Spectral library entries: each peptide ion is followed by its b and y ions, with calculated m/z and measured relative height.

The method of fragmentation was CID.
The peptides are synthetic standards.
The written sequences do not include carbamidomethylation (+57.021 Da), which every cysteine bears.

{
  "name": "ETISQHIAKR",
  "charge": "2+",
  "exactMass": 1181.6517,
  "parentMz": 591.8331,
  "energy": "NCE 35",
  "peaks": [[175.12, 19, "y(1)"], [303.21, 14, "y(2)"], [374.25, 43, "y(3)"], [376.73, 5, "y(6)++"], [420.25, 24, "y(7)++"], [476.79, 33, "y(8)++"], [487.34, 38, "y(4)"], [527.31, 48, "y(9)++"], [559.27, 100, "b(5)"], [624.39, 43, "y(5)"], [696.33, 14, "b(6)"], [752.45, 19, "y(6)"], [809.42, 19, "b(7)"], [839.48, 33, "y(7)"], [880.45, 14, "b(8)"], [952.57, 5, "y(8)"], [1008.55, 14, "b(9)"]]
}

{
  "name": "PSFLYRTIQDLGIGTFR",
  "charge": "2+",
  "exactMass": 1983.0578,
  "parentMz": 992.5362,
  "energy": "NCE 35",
  "peaks": [[445.24, 2, "b(4)"], [480.26, 2, "y(4)"], [593.34, 1, "y(5)"], [650.36, 5, "y(6)"], [763.45, 98, "y(7)"], [764.41, 37, "b(6)"], [770.42, 1, "y(13)++"], [826.96, 2, "y(14)++"], [865.46, 1, "b(7)"], [878.47, 5, "y(8)"], [900.49, 3, "y(15)++"], [944.01, 2, "y(16)++"], [978.54, 3, "b(8)"], [1006.53, 3, "y(9)"], [1106.60, 4, "b(9)"], [1119.62, 5, "y(10)"], [1220.66, 12, "y(11)"], [1221.63, 100, "b(10)"], [1334.71, 5, "b(11)"], [1391.73, 2, "b(12)"], [1504.82, 5, "b(13)"], [1561.84, 2, "b(14)"], [1809.95, 3, "b(16)"]]
}

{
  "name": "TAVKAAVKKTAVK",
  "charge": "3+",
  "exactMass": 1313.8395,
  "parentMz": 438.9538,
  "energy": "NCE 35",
  "peaks": [[147.11, 5, "y(1)"], [173.09, 19, "b(2)"], [246.18, 2, "y(2)"], [272.16, 4, "b(3)"], [273.68, 5, "y(5)++"], [317.22, 2, "y(3)"], [337.73, 5, "y(6)++"], [385.25, 4, "b(8)++"], [387.27, 4, "y(7)++"], [400.26, 9, "b(4)"], [418.27, 28, "y(4)"], [422.78, 14, "y(8)++"], [449.30, 16, "b(9)++"], [458.30, 19, "y(9)++"], [471.29, 4, "b(5)"], [499.82, 8, "b(10)++"], [522.35, 46, "y(10)++"], [535.34, 13, "b(11)++"], [542.33, 10, "b(6)"], [546.36, 29, "y(5)"], [571.88, 100, "y(11)++"], [584.87, 95, "b(12)++"], [607.40, 19, "y(12)++"], [641.40, 12, "b(7)"], [674.46, 7, "y(6)"], [769.49, 10, "b(8)"], [773.52, 1, "y(7)"], [844.56, 1, "y(8)"], [897.59, 5, "b(9)"], [915.60, 4, "y(9)"]]
}

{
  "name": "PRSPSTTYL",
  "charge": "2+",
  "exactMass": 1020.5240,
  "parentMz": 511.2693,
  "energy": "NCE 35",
  "peaks": [[254.16, 7, "b(2)"], [295.17, 45, "y(2)"], [313.67, 2, "b(6)++"], [341.19, 5, "b(3)"], [364.19, 7, "b(7)++"], [396.21, 6, "y(3)"], [438.25, 2, "b(4)"], [445.72, 100, "b(8)++"], [497.26, 3, "y(4)"], [525.28, 6, "b(5)"], [626.33, 21, "b(6)"], [681.35, 5, "y(6)"], [727.37, 74, "b(7)"], [768.38, 7, "y(7)"], [890.44, 30, "b(8)"]]
}

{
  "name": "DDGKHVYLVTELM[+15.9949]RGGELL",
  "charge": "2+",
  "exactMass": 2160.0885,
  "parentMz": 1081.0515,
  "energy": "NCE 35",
  "peaks": [[416.18, 2, "b(4)"], [431.25, 2, "y(4)"], [488.27, 3, "y(5)"], [514.26, 2, "b(9)++"], [517.27, 1, "y(9)++"], [553.24, 5, "b(5)"], [564.79, 1, "b(10)++"], [617.33, 3, "y(11)++"], [629.31, 2, "b(11)++"], [644.37, 12, "y(6)"], [652.30, 14, "b(6)"], [673.87, 2, "y(12)++"], [685.85, 2, "b(12)++"], [755.40, 4, "y(13)++"], [759.37, 4, "b(13)++"], [791.41, 8, "y(7)"], [804.94, 1, "y(14)++"], [815.37, 11, "b(7)"], [837.42, 4, "b(14)++"], [865.93, 4, "b(15)++"], [873.47, 12, "y(15)++"], [894.44, 9, "b(16)++"], [904.49, 17, "y(8)"], [928.45, 17, "b(8)"], [937.51, 9, "y(16)++"], [958.96, 34, "b(17)++"], [966.02, 45, "y(17)++"], [1015.50, 100, "b(18)++"], [1023.54, 89, "y(18)++"], [1027.52, 28, "b(9)"], [1033.53, 11, "y(9)"], [1128.57, 7, "b(10)"], [1134.58, 18, "y(10)"], [1233.65, 23, "y(11)"], [1257.61, 9, "b(11)"], [1346.73, 15, "y(12)"], [1370.70, 10, "b(12)"], [1509.80, 30, "y(13)"], [1517.73, 4, "b(13)"], [1608.87, 13, "y(14)"], [1673.83, 1, "b(14)"], [1745.93, 7, "y(15)"]]
}

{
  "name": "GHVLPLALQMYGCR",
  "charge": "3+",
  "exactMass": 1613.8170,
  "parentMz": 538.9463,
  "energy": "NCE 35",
  "peaks": [[175.12, 7, "y(1)"], [195.09, 2, "b(2)"], [278.12, 2, "y(4)++"], [294.16, 4, "b(3)"], [335.15, 8, "y(2)"], [343.64, 12, "y(5)++"], [344.71, 15, "b(7)++"], [392.17, 54, "y(3)"], [401.25, 85, "b(8)++"], [407.24, 22, "b(4)"], [464.21, 19, "y(7)++"], [465.28, 33, "b(9)++"], [499.73, 5, "y(8)++"], [504.29, 7, "b(5)"], [530.80, 100, "b(10)++"], [555.23, 75, "y(4)"], [556.27, 18, "y(9)++"], [604.80, 6, "y(10)++"], [612.33, 76, "b(11)++"], [617.38, 4, "b(6)"], [640.84, 28, "b(12)++"], [661.34, 3, "y(11)++"], [686.27, 59, "y(5)"], [688.41, 35, "b(7)"], [710.88, 7, "y(12)++"], [720.86, 15, "b(13)++"], [779.41, 1, "y(13)++"], [801.50, 16, "b(8)"], [814.33, 21, "y(6)"], [927.42, 2, "y(7)"], [929.56, 13, "b(9)"], [1060.60, 2, "b(10)"]]
}

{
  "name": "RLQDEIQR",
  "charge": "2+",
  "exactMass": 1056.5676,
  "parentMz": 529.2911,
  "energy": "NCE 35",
  "peaks": [[175.12, 14, "y(1)"], [270.19, 3, "b(2)"], [303.18, 2, "y(2)"], [398.25, 6, "b(3)"], [416.26, 31, "y(3)"], [442.24, 2, "b(7)++"], [513.28, 100, "b(4)"], [545.30, 93, "y(4)"], [642.32, 34, "b(5)"], [660.33, 7, "y(5)"], [755.40, 19, "b(6)"], [788.39, 6, "y(6)"], [883.46, 22, "b(7)"], [901.47, 13, "y(7)"]]
}

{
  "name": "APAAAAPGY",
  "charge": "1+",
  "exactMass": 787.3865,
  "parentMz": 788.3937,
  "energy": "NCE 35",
  "peaks": [[240.13, 8, "b(3)"], [311.17, 11, "b(4)"], [336.16, 7, "y(3)"], [382.21, 24, "b(5)"], [407.19, 8, "y(4)"], [453.25, 100, "b(6)"], [478.23, 1, "y(5)"], [550.30, 4, "b(7)"], [607.32, 10, "b(8)"], [620.30, 1, "y(7)"]]
}

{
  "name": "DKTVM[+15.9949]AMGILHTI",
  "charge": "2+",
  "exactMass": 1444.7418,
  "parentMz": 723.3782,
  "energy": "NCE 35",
  "peaks": [[233.15, 2, "y(2)"], [244.13, 8, "b(2)"], [327.20, 2, "y(6)++"], [345.18, 7, "b(3)"], [370.21, 12, "y(3)"], [444.25, 10, "b(4)"], [482.24, 3, "b(9)++"], [483.29, 12, "y(4)"], [501.76, 2, "y(9)++"], [538.78, 2, "b(10)++"], [551.29, 3, "y(10)++"], [591.28, 10, "b(5)"], [596.38, 7, "y(5)"], [601.82, 15, "y(11)++"], [607.31, 65, "b(11)++"], [653.40, 25, "y(6)"], [657.83, 100, "b(12)++"], [662.32, 13, "b(6)"], [665.86, 52, "y(12)++"], [784.44, 15, "y(7)"], [793.36, 18, "b(7)"], [850.38, 8, "b(8)"], [855.48, 20, "y(8)"], [963.46, 25, "b(9)"], [1002.51, 27, "y(9)"], [1076.55, 43, "b(10)"], [1101.58, 12, "y(10)"], [1202.63, 20, "y(11)"], [1213.61, 8, "b(11)"]]
}

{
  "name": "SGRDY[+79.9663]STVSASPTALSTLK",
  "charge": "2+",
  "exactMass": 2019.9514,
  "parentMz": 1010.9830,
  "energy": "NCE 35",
  "peaks": [[301.16, 2, "b(3)"], [361.24, 8, "y(3)"], [416.19, 7, "b(4)"], [448.28, 23, "y(4)"], [517.20, 2, "b(9)++"], [538.30, 2, "y(11)++"], [561.36, 14, "y(5)"], [587.84, 5, "y(12)++"], [596.24, 4, "b(11)++"], [632.40, 10, "y(6)"], [644.76, 4, "b(12)++"], [659.22, 10, "b(5)"], [695.29, 6, "b(13)++"], [730.81, 10, "b(14)++"], [733.45, 7, "y(7)"], [746.25, 7, "b(6)"], [787.35, 10, "b(15)++"], [803.39, 6, "y(15)++"], [830.50, 100, "y(8)"], [847.30, 10, "b(7)"], [860.91, 4, "y(16)++"], [881.39, 4, "b(17)++"], [917.53, 67, "y(9)"], [937.93, 7, "b(18)++"], [938.96, 60, "y(17)++"], [946.37, 65, "b(8)"], [967.47, 16, "y(18)++"], [988.57, 43, "y(10)"], [1033.40, 7, "b(9)"], [1075.60, 76, "y(11)"], [1104.44, 27, "b(10)"], [1174.67, 63, "y(12)"], [1191.47, 34, "b(11)"], [1275.72, 10, "y(13)"], [1288.52, 4, "b(12)"], [1362.75, 8, "y(14)"], [1389.57, 4, "b(13)"], [1460.61, 8, "b(14)"], [1573.69, 34, "b(15)"], [1605.78, 9, "y(15)"], [1660.72, 3, "b(16)"], [1720.80, 5, "y(16)"], [1761.77, 1, "b(17)"], [1874.85, 3, "b(18)"]]
}

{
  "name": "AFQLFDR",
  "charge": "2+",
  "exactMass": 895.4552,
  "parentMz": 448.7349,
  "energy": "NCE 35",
  "peaks": [[175.12, 8, "y(1)"], [219.11, 45, "b(2)"], [290.15, 18, "y(2)"], [339.68, 58, "y(5)++"], [347.17, 53, "b(3)"], [413.22, 10, "y(6)++"], [437.21, 80, "y(3)"], [460.26, 23, "b(4)"], [550.30, 100, "y(4)"], [607.32, 8, "b(5)"], [678.36, 100, "y(5)"], [722.35, 3, "b(6)"]]
}

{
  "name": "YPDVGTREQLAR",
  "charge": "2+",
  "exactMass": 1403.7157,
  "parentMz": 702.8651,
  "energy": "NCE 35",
  "peaks": [[359.24, 1, "y(3)"], [376.15, 2, "b(3)"], [465.76, 3, "y(8)++"], [487.30, 8, "y(4)"], [515.29, 100, "y(9)++"], [572.81, 34, "y(10)++"], [616.34, 4, "y(5)"], [621.33, 3, "y(11)++"], [633.29, 1, "b(6)"], [789.39, 1, "b(7)"], [918.43, 4, "b(8)"], [1159.57, 1, "b(10)"], [1230.61, 5, "b(11)"]]
}